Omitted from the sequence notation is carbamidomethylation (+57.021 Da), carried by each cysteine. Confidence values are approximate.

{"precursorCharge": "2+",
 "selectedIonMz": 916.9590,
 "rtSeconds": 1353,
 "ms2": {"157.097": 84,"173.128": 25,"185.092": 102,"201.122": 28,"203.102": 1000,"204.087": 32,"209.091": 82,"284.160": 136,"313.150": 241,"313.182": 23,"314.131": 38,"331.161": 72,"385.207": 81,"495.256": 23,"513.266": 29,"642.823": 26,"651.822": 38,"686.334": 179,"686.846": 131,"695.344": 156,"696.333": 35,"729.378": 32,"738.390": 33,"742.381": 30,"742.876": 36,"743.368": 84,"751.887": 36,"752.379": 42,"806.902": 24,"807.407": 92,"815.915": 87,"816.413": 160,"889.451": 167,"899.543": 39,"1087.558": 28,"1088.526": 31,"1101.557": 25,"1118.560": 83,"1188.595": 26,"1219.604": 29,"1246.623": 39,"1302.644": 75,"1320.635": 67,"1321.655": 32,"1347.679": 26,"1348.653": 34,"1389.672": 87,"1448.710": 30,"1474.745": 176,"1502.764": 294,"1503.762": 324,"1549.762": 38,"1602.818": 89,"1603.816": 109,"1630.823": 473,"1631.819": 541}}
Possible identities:
#1 SPVTQGYRPTTNSIQPS (firm)
Elemental formula: C78H125N23O28
Theoretical neutral mass: 1831.9064 Da
Precursor error: -1.6 ppm
Protein match: Uncharacterized protein (NEZAVI_LOCUS11039, A0A9P0MP64)
Species: Nezara viridula
Residues whose order the peaks leave open: S1-P2, G6-R8, P9-T10, P16-S17
Peak identities:
y2 +PS: 203.102
y3 +Q: 331.161
y12: 1320.635
y13 +Q: 1448.710
y14 +T: 1549.762
b2 +SP: 185.092
b3 +V: 284.160
b4 +T: 385.207
b5 +Q: 513.266
b8 +GYR: 889.451
b10 +PT: 1087.558
b11 +T: 1188.595
b12 +N: 1302.644
b12(2+): 651.822
b13 +S: 1389.672
b13(2+): 695.344
b14 +I: 1502.764
b14(2+): 751.887
b15 +Q: 1630.823
b15(2+): 815.915
y3-H2O: 313.150
y3-NH3: 314.131
y15-NH3: 1631.819
y15-NH3(2+): 816.413
b5-H2O: 495.256
b12-H2O(2+): 642.823
b13-H2O(2+): 686.334
b14-H2O(2+): 742.876
b14-NH3(2+): 743.368
b15-H2O(2+): 806.902
b15-NH3(2+): 807.407
a2: 157.097
a15: 1602.818
int(VT-CO): 173.128
int(VT): 201.122
b14 isotope: 1503.762
a15 isotope: 1603.816

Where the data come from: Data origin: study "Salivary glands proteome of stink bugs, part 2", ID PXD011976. Organism of origin: Nezara viridula. For digestion, trypsin was used. MS instrument: Q Exactive Plus.